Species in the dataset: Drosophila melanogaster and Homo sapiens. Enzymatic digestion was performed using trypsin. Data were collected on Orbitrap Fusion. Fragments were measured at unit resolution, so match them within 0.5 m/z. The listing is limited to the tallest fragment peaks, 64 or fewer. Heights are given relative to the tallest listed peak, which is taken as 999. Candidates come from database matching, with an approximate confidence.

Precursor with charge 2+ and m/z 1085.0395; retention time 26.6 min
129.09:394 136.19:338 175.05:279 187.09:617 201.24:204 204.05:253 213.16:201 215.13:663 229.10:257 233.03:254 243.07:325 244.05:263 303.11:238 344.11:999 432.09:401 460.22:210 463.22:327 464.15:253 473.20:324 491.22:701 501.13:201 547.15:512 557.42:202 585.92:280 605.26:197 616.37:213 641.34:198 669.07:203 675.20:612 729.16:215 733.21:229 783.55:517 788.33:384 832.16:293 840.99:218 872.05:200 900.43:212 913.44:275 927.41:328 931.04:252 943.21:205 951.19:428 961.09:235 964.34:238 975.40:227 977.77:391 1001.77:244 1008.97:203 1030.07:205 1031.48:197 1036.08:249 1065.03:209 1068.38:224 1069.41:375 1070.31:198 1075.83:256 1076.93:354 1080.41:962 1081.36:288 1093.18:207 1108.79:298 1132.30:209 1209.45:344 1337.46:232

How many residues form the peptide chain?
Length: 17 residues.

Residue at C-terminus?
R = arginine.

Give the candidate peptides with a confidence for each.
1) TLEFIEVQEEYIKDEQR (confidence 99%)

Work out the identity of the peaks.
* 344.11 = b3
* 1080.41 = y8
* 491.22 = b4
* 215.13 = b2
* 187.09 = a2
* 675.20 = y5
* 783.55 = y12 2+
* 547.15 = y4
* 951.19 = y7
* 432.09 = y3
* 977.77 = y15 2+
* 788.33 = y6
* 1076.93 = parent-NH3 2+
* 1209.45 = y9
* 473.20 = b4-H2O
* 1081.36 = y8 isotope
* 175.05 = y1
* 913.44 = y14 2+
* 1075.83 = parent-H2O 2+
* 303.11 = y2
* 1337.46 = y10
* 733.21 = b6
* 605.26 = y9 2+

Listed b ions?
b2, b3, b4 and b6.

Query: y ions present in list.
y1, y2, y3, y4, y5, y6, y7, y8, y9, y10, y12, y14 and y15.

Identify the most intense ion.
m/z 344.11 is b3: the first 3 residues (TLE), charge 1+.

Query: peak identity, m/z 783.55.
Ion y12 2+ is the peak at m/z 783.55: the last 12 residues (EVQEEYIKDEQR), charge 2+.